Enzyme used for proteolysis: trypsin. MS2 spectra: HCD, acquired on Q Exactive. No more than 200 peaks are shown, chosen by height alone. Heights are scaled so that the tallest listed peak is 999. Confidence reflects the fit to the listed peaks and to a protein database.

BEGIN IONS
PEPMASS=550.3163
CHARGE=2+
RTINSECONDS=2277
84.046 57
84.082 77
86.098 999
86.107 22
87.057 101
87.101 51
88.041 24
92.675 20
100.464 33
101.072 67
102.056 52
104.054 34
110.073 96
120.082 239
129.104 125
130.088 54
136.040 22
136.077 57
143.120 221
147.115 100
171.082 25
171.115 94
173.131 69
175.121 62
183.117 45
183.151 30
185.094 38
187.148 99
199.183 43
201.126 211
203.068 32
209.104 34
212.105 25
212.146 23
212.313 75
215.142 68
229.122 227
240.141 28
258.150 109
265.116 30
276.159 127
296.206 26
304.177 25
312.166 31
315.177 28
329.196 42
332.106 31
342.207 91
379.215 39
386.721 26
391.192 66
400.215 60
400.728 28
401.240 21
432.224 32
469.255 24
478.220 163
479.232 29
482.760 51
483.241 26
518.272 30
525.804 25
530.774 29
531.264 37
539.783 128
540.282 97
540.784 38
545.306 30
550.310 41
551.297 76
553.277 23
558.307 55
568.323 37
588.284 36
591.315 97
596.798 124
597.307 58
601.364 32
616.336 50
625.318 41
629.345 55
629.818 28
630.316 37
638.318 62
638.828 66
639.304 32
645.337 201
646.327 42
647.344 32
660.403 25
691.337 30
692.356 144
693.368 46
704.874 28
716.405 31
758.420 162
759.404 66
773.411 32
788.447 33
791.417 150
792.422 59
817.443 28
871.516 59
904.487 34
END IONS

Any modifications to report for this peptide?
The answer is no.

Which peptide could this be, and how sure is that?
* DLLLSTQPGR: 99%

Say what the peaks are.
175.121 y_1; 329.196 y_3; 558.307 y_5; 645.337 y_6; 758.420 y_7; 871.516 y_8; 229.122 b_2; 342.207 b_3; 312.166 y_3-NH3; 88.041 a_1; 201.126 a_2; 84.046 immonium Q-NH3; 86.098 immonium L/I; 101.072 immonium Q; 87.101 immonium L/I iso1

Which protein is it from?
Amino acid transporter heavy chain SLC3A2 (SLC3A2, P08195), residues 594 to 603.

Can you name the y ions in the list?
y1, y3, y5, y6, y7 and y8.

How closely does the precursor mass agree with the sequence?
The m/z calculates to 550.3089, so the error is +13.4 ppm.